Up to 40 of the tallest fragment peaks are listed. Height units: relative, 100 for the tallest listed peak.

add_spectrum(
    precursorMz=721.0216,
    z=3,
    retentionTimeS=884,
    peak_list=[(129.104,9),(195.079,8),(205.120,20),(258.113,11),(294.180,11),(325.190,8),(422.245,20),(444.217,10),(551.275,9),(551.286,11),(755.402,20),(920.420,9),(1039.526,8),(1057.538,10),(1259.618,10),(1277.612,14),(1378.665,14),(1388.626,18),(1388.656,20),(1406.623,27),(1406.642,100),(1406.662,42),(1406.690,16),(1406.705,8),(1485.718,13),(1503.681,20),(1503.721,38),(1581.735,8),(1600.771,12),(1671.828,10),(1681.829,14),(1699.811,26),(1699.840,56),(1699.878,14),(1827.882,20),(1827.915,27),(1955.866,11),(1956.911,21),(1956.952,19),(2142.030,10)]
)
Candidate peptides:
  ETGAKVERADGYEPPVQESV, probability 0.90
Molecular formula: C92H145N25O35
Calculated mass: 2160.0335 Da
Precursor mass error: +4.4 ppm
Intensity explained: 51%
Bonds covered: 8 of 19
Protein match: Small ribosomal subunit protein eS1 (RPS3A, P61247)
Location: 245-264
Organism: Homo sapiens
Measured neutral mass: 2160.043 Da
Order taken from the database: E1-D10, G11-Y12, S19-V20
Peak annotations:
205.120  y2
325.190  internal PVQ
422.245  internal PPVQ
444.217  y4-18
551.286  internal PPVQE
755.402  y7
1039.526  b10-18
1057.538  b10
1259.618  b12-18
1277.612  b12
1378.665  a13
1388.656  b13-18
1406.662  b13
1485.718  b14-18
1503.721  b14
1600.771  b15
1681.829  b16-18
1699.840  b16
1827.882  b17
1956.911  b18

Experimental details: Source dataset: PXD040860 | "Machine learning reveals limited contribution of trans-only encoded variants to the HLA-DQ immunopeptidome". The sample under study is from Homo sapiens. Note that the peptides were measured with no protease digestion. Source instrument: TripleTOF 5600.